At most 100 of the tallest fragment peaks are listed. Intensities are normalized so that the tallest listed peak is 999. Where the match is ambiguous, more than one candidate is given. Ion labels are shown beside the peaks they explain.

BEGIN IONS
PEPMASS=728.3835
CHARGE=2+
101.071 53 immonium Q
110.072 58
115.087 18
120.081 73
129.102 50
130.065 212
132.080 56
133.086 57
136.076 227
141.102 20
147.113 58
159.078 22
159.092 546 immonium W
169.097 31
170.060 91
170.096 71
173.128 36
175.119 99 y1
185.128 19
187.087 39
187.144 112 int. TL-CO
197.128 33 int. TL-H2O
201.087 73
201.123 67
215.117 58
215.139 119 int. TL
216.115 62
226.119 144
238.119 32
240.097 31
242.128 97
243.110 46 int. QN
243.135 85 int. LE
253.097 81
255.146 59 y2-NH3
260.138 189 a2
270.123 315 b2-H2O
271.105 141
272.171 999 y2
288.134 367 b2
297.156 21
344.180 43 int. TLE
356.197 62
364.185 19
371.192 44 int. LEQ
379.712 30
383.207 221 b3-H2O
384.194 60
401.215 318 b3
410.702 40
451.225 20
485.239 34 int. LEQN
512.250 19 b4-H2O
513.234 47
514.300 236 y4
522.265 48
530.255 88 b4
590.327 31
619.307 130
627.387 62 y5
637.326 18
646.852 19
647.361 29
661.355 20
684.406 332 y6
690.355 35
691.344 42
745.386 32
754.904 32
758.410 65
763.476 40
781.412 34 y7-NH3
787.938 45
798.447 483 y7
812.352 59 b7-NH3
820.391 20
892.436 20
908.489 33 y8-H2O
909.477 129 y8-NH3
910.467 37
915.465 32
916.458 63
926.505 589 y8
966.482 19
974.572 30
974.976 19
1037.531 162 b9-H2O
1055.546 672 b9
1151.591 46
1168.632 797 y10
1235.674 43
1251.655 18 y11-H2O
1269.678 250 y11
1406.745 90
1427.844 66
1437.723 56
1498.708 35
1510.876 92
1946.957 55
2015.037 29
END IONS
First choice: WTLEQNGLLEPR
Confidence: 99%
PTMs: none; Monoisotopic mass: 1454.7518 Da; Precursor error: +0.5 ppm; Bond coverage: 11 of 11; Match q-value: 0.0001; Precursor neutral mass: 1454.752 Da; Order not shown by the fragments: none

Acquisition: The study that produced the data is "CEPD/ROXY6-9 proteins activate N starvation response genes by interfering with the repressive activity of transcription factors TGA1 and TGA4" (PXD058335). This sample is of Arabidopsis thaliana origin. Cleaved with trypsin. Acquisition was done on Q Exactive HF. Fragments with a clear isotope pattern were recalculated as singly charged ions.